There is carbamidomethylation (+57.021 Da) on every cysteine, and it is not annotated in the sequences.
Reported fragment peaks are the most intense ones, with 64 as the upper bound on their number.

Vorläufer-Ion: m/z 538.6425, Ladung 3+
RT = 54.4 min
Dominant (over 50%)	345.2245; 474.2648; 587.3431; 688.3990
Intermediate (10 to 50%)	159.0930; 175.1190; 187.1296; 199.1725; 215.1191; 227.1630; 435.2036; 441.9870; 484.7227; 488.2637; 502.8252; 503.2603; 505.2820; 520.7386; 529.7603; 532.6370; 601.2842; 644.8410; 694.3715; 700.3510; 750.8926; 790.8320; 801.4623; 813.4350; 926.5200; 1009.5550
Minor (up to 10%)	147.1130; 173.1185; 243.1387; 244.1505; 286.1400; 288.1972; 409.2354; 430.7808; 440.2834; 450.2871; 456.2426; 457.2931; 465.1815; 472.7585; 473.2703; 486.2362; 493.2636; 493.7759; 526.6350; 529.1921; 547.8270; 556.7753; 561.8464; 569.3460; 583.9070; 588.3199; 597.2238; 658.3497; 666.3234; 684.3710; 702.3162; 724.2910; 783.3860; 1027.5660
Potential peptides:
  ILVKN(+0.98)DELTLEGIR, probability 95%
Elemental formula: C71H124N18O24 | Calculated mass: 1612.9036 Da | Precursor mass error: +1.3 ppm | Matched intensity: 40% | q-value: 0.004 | From protein: RNA helicase (TGME49_250770, A0A125YLG2) | Position in protein: 240-253 | Observed mass: 1612.906 Da | Residues the ladder does not order: K4-E7, G12-I13
Fragment assignments:
175.1190 y1
345.2245 y3
173.1185 y3(2+)
474.2648 y4
688.3990 y6
644.8410 y11(2+)
694.3715 y12(2+)
813.4350 b7
926.5200 b8
1027.5660 b9
569.3460 y5-H2O
1009.5550 b9-H2O
505.2820 b9-H2O(2+)
532.6370 parent-H2O(3+)

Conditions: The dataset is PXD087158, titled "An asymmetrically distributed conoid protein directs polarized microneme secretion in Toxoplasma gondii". Sampled organism(s): Toxoplasma gondii ME49. Recorded for this sample: extract: streptavidin enrichment of biotinylated proteins, in-gel tryptic digest. Proteins were digested with trypsin.